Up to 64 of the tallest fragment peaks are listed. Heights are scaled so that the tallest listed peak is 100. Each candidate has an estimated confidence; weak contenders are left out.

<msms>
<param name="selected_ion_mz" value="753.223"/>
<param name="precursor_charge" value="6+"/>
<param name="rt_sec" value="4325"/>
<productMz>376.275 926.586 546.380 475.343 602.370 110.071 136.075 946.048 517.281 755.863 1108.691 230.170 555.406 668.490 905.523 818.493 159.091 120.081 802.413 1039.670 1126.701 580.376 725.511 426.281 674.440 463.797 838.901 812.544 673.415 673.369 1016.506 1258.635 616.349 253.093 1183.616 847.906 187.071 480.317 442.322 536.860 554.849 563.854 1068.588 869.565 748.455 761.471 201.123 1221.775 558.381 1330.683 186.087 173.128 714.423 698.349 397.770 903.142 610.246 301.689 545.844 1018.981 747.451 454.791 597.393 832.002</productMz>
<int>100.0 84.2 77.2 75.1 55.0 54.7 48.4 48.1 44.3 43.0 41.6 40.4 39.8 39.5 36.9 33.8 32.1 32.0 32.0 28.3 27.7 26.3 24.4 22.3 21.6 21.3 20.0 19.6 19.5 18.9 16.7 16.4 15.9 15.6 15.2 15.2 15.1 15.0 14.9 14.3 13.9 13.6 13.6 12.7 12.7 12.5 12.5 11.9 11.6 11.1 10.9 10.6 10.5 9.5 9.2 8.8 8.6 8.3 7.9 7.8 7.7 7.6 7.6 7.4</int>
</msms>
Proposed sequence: [TMT6plex]-ASEVGEVDLEHDPSLGGDYMGVHPMGLFWSLK[TMT6plex]PEK[TMT6plex] (almost certain)
Formula: C195[13C]12H316N45[15N]3O60S2
Share of listed intensity explained: 51%
Cleavages seen: 19 of 34
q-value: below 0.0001
Species: Mus musculus
Order not fixed by the main ion series: A1-E3, V7-D8, L9-E10, P13-S14, G16-D18, Y19-H23, P24-M25, G26-F28, P33-E34
Assigned peaks: 376.28 y1, 602.37 y3, 110.07 imm(H), 136.08 imm(Y), 946.05 y12++, 517.28 b3, 755.86 b12++, 230.17 intact tag, 159.09 imm(W), 120.08 imm(F), 802.41 b6, 580.38 y6++, 838.90 b14-H2O++, 673.42 y7++, 673.37 b5, 1016.51 b8, 1258.64 b10, 616.35 b4, 253.09 internal-HD, 847.91 b14++, 187.07 internal-GE, 480.32 y4++, 536.86 y5++, 201.12 internal-SL, 558.38 internal-SLK[TMT6plex], 173.13 internal-SL-CO, 698.35 b11++, 903.14 y20+++, 301.69 y3++, 1018.98 b18++, 832.00 y10++
Probable second peptide in the scan: [TMT6plex]-VLILGSGGLSIGQAGEFDYSGSQAVK[TMT6plex], 4+, precursor 753.67. Ions: 442.32 b2, 475.34 y2, 546.38 y3, 555.41 b3, 668.49 b4, 674.44 y4, 725.51 b5, 761.47 y5, 812.54 b6, 818.49 y6, 869.57 b7, 905.52 y7, 926.59 b8, 1039.67 b9, 1068.59 y8, 1126.70 b10, 1183.62 y9, 1330.68 y10

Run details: The sample comes from Mus musculus. Recorded for this sample: strain: C57BL/6N; sex: male and female mixed in TMT set. The peptides come from proteins digested with trypsin. Acquisition details: instrument Orbitrap Exploris 240, fragmentation HCD.